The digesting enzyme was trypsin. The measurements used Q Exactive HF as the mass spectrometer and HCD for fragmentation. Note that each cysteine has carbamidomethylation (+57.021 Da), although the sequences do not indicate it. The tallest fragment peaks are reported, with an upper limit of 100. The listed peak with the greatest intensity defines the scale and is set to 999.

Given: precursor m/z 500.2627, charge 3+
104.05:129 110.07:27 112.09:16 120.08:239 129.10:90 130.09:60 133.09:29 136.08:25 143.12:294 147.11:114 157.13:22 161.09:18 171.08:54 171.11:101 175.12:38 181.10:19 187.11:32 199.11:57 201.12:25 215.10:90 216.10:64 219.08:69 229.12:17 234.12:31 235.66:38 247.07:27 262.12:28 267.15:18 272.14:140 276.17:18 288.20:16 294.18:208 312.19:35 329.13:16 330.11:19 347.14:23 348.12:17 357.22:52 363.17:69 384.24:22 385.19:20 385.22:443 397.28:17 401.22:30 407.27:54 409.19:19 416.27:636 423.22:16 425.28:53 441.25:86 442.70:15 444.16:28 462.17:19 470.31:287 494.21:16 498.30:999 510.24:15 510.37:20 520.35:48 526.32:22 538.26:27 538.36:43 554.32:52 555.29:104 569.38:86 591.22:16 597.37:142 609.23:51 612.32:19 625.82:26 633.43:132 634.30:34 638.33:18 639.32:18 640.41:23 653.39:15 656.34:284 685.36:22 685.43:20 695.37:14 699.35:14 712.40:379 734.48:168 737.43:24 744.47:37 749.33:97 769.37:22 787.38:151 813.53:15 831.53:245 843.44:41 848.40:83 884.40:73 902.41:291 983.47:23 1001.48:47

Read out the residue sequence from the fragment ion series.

The precursor ion at m/z 500.2627 carries charge 3+, so its neutral mass is 1497.766 Da.

Beginning at water plus a proton (19.018), read the y ions from the C-terminus:
y1 147.11: +128.09 = K
y2 294.18: +147.07 = F
y3 441.25: +147.07 = F
y4 555.29: +114.04 = N
y5 656.34: +101.05 = T
y6 787.38: +131.04 = M
y7 902.41: +115.03 = D
y8 1001.48: +99.07 = V
Gap between the last y ion and the whole peptide (MH+): 497.29 = residues not identified by this step

b series read N-terminus first; origin at a proton (1.007):
b2 272.14: +271.13 = maybe D + R; order not shown
b3 385.22: +113.08 = L/I
b4 498.30: +113.08 = L/I
b5 597.37: +99.07 = V
b6 712.40: +115.03 = D
b7 843.44: +131.04 = M

Reading, N- to C-terminus: (271.13 Da)LLVDMTNFFK (unresolved stretches are given as masses). L = Leu or Ile.

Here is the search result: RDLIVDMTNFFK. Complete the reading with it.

Gap 271.13 -> RD (271.128)
Its calculated mass is 1497.765 Da, and the precursor gives 1497.766.

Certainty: 99%
What each peak is: 104.05 -> Imm-M, 112.09 -> Imm-R-NH3, 120.08 -> Imm-F, 129.10 -> y1-H2O, 130.09 -> y1-NH3, 147.11 -> y1, 187.11 -> int. VD-CO, 201.12 -> int. DL-CO, 215.10 -> int. VD, 216.10 -> int. TN, 219.08 -> int. DM-CO, 229.12 -> int. DL, 234.12 -> int. NF-CO, 247.07 -> int. DM, 262.12 -> int. NF, 272.14 -> b2, 276.17 -> y2-H2O, 294.18 -> y2, 329.13 -> int. MTN-H2O, 330.11 -> int. DMT-H2O, 347.14 -> int. MTN, 348.12 -> int. DMT, 357.22 -> a3, 363.17 -> int. TNF, 385.19 -> y6-H2O++, 385.22 -> b3, 409.19 -> int. NFF, 441.25 -> y3, 442.70 -> y7-H2O++, 462.17 -> int. DMTN, 470.31 -> a4, 494.21 -> int. MTNF, 498.30 -> b4, 510.24 -> int. TNFF, 538.26 -> y4-NH3, 555.29 -> y4, 569.38 -> a5, 597.37 -> b5, 638.33 -> y5-H2O, 639.32 -> y5-NH3, 656.34 -> y5, 695.37 -> b6-NH3, 712.40 -> b6, 769.37 -> y6-H2O, 787.38 -> y6, 843.44 -> b7, 884.40 -> y7-H2O, 902.41 -> y7, 983.47 -> y8-H2O, 1001.48 -> y8